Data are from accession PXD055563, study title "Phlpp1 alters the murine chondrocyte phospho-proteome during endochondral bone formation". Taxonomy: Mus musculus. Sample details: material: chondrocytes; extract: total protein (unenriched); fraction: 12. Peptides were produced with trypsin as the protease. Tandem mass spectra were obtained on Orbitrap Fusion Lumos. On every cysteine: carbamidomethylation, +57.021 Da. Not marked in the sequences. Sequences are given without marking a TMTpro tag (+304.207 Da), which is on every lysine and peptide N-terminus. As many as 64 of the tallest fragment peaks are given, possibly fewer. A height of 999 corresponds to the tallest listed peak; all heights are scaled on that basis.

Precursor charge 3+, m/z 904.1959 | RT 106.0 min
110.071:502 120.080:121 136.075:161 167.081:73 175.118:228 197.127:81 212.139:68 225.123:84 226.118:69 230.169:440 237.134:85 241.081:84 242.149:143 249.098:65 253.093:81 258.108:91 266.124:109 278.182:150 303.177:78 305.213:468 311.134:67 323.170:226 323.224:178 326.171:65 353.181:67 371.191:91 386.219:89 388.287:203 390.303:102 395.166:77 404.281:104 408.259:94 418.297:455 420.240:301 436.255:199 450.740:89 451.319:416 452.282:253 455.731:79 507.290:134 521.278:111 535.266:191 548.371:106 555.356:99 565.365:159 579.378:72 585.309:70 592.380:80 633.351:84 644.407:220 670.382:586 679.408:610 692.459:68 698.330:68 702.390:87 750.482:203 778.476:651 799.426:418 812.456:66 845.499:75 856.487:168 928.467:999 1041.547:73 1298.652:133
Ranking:
1) FINVPPQIALPMHQQLQK - fairly confident, 90%
Mods: only the fixed ones
Formula: C113[13C]14H206N28[15N]4O30S
Calculated mass: 2709.5649 Da
Precursor error: +0.3 ppm
Backbone bonds with an ion: 7 of 17
From protein: BRCA2 and CDKN1A-interacting protein (Bccip, Q9CWI3)
Residues: 186-203
Protein's organism: Mus musculus
Order taken from the database: P5-Q15
Fragment annotation: 451.319 [y_1 +K], 579.378 [y_2 +Q], 692.459 [y_3 +L], 452.282 [b_1 +F], 565.365 [b_2 +I], 679.408 [b_3 +N], 778.476 [b_4 +V], 750.482 [a_4], 323.170 [int(PPQ)], 436.255 [int(PPQI)], 507.290 [int(PPQIA)], 110.071 [immonium H], 120.080 [immonium F], 305.213 [whole tag]